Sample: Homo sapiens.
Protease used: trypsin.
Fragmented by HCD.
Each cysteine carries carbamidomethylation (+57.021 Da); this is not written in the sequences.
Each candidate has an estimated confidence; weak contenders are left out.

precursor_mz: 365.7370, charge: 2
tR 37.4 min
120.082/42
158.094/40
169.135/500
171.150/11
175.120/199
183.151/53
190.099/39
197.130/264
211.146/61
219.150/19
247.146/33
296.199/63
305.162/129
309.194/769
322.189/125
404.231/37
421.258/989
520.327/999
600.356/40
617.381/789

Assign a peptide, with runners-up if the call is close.
1) IPVVFR, 0.90
2) LPVVFR, 0.10
These differ only by I and L, which have the same mass.

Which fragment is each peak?
y1 +R 175.120, y2 +F 322.189, y3 +V 421.258, y4 +V 520.327, y5 +P 617.381, y5(2+) 309.194, b2 +IP 211.146, y1-17 158.094, y2-17 305.162, y3-17 404.231, y5-17 600.356, a2 183.151, int(PV-28) 169.135, int(PV) 197.130, int(VF-28) 219.150, int(VF) 247.146, int(PVV) 296.199, immonium F 120.082

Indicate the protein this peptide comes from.
S-formylglutathione hydrolase (ESD, P10768), residues 248 to 253 (not unique: other genes encoding it, 2).

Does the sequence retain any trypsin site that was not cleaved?
None were missed.